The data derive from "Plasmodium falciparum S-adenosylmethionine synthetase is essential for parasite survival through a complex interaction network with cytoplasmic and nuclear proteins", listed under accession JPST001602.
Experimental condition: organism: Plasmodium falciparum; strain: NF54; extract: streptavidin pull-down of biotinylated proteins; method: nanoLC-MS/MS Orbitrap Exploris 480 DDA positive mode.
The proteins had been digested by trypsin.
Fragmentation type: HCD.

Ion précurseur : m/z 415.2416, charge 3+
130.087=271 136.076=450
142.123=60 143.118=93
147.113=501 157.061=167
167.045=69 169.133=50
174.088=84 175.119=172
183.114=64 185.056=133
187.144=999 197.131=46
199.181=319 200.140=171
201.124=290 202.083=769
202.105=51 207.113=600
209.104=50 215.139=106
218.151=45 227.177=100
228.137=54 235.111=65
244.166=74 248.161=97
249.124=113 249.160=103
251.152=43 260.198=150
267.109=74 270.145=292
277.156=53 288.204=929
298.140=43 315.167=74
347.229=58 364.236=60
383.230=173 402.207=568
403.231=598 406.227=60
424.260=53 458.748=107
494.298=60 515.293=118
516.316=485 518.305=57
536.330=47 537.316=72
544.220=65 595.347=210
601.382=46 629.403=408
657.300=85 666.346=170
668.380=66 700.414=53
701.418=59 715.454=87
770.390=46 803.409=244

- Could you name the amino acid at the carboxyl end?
  K, lysine.

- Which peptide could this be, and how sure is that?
  TILIHEYNLK (confident)

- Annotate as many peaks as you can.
  y1-NH3 130.087; imm(Y) 136.076; y1 147.113; a2 187.144; b2-H2O 197.131; b2 215.139; y2 260.198; internal LIH 364.236; y6++ 402.207; y7++ 458.748; y8++ 515.293; internal HEYN 544.220; y5 666.346; y6 803.409
Probable second peptide in the scan: SNIIDLR/2 at m/z 415.74, with y1 175.119; b2 202.083; y2 288.204; b3 315.167; y3 403.231; y4 516.316; y5 629.403